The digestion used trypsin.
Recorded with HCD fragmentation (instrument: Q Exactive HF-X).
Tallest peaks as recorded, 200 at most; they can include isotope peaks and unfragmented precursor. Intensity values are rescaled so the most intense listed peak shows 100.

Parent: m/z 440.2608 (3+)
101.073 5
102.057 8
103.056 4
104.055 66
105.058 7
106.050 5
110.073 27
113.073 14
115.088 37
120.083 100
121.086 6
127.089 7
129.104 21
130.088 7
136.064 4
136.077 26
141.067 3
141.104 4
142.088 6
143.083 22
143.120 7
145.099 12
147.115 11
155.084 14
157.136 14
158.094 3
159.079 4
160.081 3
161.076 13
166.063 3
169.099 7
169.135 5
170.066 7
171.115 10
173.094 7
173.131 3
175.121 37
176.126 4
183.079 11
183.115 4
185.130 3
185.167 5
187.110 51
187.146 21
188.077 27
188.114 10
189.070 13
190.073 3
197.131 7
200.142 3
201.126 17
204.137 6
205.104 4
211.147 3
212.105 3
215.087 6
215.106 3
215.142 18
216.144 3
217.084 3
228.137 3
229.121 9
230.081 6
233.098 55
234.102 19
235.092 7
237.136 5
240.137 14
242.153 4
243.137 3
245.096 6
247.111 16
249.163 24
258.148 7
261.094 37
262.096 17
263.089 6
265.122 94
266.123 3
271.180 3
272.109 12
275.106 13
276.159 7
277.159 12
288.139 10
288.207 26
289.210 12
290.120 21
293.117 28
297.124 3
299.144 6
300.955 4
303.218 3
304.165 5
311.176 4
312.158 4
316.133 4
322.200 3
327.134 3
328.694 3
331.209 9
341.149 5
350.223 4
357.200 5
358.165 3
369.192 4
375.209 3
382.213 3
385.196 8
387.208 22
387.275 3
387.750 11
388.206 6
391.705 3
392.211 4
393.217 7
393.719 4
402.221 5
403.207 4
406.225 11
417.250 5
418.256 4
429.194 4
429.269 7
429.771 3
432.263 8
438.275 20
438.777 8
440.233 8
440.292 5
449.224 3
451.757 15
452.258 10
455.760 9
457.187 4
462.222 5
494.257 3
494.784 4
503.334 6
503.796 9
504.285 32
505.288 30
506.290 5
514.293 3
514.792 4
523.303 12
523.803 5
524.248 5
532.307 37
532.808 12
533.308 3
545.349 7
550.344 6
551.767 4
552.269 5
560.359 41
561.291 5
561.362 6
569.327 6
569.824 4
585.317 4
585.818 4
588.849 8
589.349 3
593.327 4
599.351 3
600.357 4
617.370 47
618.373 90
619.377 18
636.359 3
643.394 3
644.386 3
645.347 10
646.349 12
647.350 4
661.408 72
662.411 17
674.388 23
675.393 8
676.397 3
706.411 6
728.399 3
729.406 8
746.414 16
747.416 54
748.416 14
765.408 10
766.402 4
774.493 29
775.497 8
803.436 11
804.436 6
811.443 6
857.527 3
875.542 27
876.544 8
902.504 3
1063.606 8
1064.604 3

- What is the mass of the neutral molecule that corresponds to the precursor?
  Applying (m/z − 1.00728) × 3 yields 1317.761 Da.

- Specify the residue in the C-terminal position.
  Arginine (R).

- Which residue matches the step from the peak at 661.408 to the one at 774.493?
  gap=113.085; residue=leucine or isoleucine (L/I); residue mass=113.084

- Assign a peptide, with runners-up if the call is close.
  AAIGMTLTGTVKR
Est. probability: 0.99
Lower-ranked matches: n/a

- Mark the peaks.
  y1 = 175.121, y2 = 303.218, y4 = 503.334, y5 = 560.359, y6 = 661.408, y6++ = 331.209, y7 = 774.493, y7++ = 387.750, y8 = 875.542, y8++ = 438.275, y9++ = 503.796, y10 = 1063.606, y10++ = 532.307, y11++ = 588.849, b2 = 143.083, y1-NH3 = 158.094, y6-H2O = 643.394, y6-NH3 = 644.386, y6-H2O++ = 322.200, y8-H2O = 857.527, y8-H2O++ = 429.269, y10-H2O++ = 523.303, a2 = 115.088, GTV-H2O internal = 240.137, AIG internal = 242.153, GTV internal = 258.148, GMT-H2O internal = 272.109, GMT internal = 290.120, IGMT internal = 403.207, immonium M = 104.055, immonium M isotope = 105.058, y1 isotope = 176.126, y8-H2O++ isotope = 429.771, y8++ isotope = 438.777, y10-H2O++ isotope = 523.803, y10++ isotope = 532.808, y10++ 2nd isotope = 533.308, y5 isotope = 561.362, y11++ isotope = 589.349, y6 isotope = 662.411, y7 isotope = 775.497, y8 isotope = 876.544, y10 isotope = 1064.604

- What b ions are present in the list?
  b2.

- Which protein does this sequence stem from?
  30S ribosomal protein S1 (CKN69_10465, A0A7Z8CXC2, Carnobacterium divergens), residues 288 to 300.